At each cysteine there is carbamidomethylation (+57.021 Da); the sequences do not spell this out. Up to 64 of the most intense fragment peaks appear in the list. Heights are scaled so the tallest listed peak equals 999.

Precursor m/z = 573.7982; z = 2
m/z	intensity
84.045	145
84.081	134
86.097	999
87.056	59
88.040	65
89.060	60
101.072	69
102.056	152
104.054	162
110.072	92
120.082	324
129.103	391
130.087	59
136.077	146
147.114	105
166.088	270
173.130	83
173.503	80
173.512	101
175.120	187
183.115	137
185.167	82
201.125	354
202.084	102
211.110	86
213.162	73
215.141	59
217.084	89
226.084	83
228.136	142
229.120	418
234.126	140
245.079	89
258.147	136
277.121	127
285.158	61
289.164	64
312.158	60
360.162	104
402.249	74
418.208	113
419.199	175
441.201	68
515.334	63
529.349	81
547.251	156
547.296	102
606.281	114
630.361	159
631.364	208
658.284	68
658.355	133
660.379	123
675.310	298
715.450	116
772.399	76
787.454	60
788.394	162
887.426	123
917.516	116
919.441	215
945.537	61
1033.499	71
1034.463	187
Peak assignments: 166.088 = y1 +F, 606.281 = y5, 1033.499 = y9, 228.136 = b2 +LN, 285.158 = b3 +G, 277.121 = y2-H2O, 211.110 = b2-NH3, 312.158 = internal-PVD, 441.201 = internal-PVDE, 84.045 = immonium E-H2O, 84.081 = immonium K-NH3, 86.097 = immonium L/I, 87.056 = immonium N, 88.040 = immonium D, 101.072 = immonium Q, 102.056 = immonium E, 120.082 = immonium F
Hits:
1) LNGQKPVDEF (likely)
Observed mass: 1145.582 Da

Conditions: The sample was sourced from Saccharomyces cerevisiae. Recorded for this sample: method: nano C18 LC, Orbitrap Fusion DDA, label-free. The digest was prepared with trypsin. Note that fragmentation was by HCD.